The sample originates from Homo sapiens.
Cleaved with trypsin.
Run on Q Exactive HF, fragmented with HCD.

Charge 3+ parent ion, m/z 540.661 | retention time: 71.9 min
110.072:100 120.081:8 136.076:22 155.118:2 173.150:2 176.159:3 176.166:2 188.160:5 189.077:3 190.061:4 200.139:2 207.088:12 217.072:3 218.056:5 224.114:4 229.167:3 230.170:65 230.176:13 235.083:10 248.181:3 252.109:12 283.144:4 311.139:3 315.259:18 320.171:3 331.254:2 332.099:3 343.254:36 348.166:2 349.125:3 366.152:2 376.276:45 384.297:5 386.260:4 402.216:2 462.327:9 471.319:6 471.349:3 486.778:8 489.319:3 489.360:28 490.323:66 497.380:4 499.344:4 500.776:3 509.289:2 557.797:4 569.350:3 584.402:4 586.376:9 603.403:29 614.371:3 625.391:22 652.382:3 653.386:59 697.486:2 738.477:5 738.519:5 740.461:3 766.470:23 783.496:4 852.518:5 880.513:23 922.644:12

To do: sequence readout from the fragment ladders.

For precursor m/z 540.661 and charge 3+: neutral mass 1618.961 Da.

Reading from the C-terminal end, the y series starts at water plus a proton (19.018):
y1 376.276: +357.258 = K(+229.16)
y2 489.360: +113.084 = L/I
y3 603.403: +114.043 = N
y4 740.461: +137.058 = H
What remains between the final y ion and the whole peptide (MH+)? 879.51 = a stretch of undetermined residues

b series, N-terminal residue first, counted from a proton (1.007):
b1 343.254: +342.247 = L/I with the terminal +229.16
b2 490.323: +147.069 = F
b3 653.386: +163.063 = Y
b4 766.470: +113.084 = L/I
b5 880.513: +114.043 = N

The peptide matched here is (tmt)-IFYINHNIK(tmt); its mass is calculated as 1618.960 Da. The steps do not tell L from I, so the letters chosen there are not shown by the ladders.

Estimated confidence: 99%
Peaks accounted for: 376.276 y1, 489.360 y2, 603.403 y3, 740.461 y4, 343.254 b1, 490.323 b2, 653.386 b3, 766.470 b4, 880.513 b5, 509.289 b6(2+), 471.349 y2-18, 586.376 y3-17, 500.776 b6-17(2+), 557.797 b7-17(2+), 315.259 a1, 462.327 a2, 625.391 a3, 738.477 a4, 852.518 a5, 224.114 int(NH-28), 252.109 int(NH), 283.144 int(FY-28), 311.139 int(FY), 366.152 int(NHN), 110.072 immonium H, 120.081 immonium F, 136.076 immonium Y, 230.170 intact tag